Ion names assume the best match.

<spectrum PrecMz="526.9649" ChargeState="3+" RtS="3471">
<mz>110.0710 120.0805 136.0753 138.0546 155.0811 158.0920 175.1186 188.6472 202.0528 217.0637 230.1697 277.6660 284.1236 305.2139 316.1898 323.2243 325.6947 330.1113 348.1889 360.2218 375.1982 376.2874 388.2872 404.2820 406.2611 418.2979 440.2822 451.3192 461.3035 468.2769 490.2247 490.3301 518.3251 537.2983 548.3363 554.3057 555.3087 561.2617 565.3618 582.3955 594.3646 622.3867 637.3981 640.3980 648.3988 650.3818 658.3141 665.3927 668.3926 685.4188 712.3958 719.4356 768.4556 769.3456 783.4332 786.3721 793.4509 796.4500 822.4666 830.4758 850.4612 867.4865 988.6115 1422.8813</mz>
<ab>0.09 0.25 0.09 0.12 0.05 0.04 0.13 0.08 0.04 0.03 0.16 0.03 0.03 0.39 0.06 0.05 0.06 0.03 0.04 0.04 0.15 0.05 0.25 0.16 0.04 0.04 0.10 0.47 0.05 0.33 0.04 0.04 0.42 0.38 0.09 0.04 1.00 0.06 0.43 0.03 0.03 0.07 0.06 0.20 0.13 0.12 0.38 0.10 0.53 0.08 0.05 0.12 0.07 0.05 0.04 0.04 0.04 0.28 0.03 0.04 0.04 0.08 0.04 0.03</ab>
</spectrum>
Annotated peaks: 136.0753: imm. Y, 305.2139: intact tag, 348.1889: y3-NH3++, 440.2822: a1, 451.3192: y1, 468.2769: b1, 537.2983: b2-H2O, 548.3363: y2-NH3, 555.3087: b2, 565.3618: y2, 640.3980: a3, 648.3988: y3-CH4SO, 650.3818: b3-H2O, 668.3926: b3, 712.3958: y3, 719.4356: y4-CH4SO, 768.4556: a4, 783.4332: y4, 796.4500: b4, 850.4612: b5-NH3, 867.4865: b5
Likeliest peptide: [+304.2071]-YSLQAM[+15.9949]NK[+304.2071] (0.99)
Modifications: a TMTpro tag on the N-terminus, oxidation on M6 and a TMTpro tag on K8
Formula: C57[13C]14H117N13[15N]4O20S
Matched intensity: 58%
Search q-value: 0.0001
From protein: Myb-binding protein 1A (Mybbp1a, Q7TPV4)
Protein positions: 117-124
Species: Mus musculus
Precursor neutral mass: 1577.873 Da

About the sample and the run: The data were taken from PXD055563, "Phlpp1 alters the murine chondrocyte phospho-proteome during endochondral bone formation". The sample is from Mus musculus. Digestion enzyme: trypsin. Data acquired on Orbitrap Fusion Lumos.